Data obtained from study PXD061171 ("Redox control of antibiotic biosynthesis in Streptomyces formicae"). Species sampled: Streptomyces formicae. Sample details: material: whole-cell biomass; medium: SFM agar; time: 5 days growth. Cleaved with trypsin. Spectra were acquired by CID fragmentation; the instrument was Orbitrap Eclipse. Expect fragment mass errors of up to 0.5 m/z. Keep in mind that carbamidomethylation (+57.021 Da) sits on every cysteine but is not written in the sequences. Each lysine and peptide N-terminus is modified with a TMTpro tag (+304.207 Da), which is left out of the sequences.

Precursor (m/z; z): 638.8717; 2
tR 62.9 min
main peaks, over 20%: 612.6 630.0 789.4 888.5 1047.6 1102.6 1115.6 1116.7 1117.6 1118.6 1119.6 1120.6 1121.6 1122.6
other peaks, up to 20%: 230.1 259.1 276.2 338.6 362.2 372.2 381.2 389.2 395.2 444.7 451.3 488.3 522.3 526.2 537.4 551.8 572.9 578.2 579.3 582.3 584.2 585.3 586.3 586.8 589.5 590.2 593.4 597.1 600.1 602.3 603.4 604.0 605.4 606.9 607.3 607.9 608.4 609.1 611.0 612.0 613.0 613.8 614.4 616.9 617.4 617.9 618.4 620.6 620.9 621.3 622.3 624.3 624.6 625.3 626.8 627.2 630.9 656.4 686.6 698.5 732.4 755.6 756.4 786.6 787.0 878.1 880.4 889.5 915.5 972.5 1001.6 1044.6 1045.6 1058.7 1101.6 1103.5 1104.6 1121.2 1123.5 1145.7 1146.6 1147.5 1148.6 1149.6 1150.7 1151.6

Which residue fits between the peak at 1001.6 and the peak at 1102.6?
The spacing comes out at 101.0. That corresponds to threonine (T), residue mass 101.0.

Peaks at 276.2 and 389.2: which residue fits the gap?
That is a gap of 113.0, so it matches leucine or isoleucine (L/I) (residue mass 113.1).

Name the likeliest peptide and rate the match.
GCGPLVLTR
Chance of being right: 99%
Alternative assignments: nothing close

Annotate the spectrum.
{"276.2": "y2", "362.2": "b1", "372.2": "y3-NH3", "389.2": "y3", "488.3": "y4", "522.3": "b2", "579.3": "b3", "630.0": "parent-H2O^2", "698.5": "y6", "755.6": "y7", "756.4": "y7 isotope", "789.4": "b5", "888.5": "b6", "889.5": "b6 isotope", "915.5": "y8", "1001.6": "b7", "1102.6": "b8", "1103.5": "b8 isotope"}

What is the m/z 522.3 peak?
Identity of m/z 522.3: b2 - the first 2 residues (GC), charge 1+.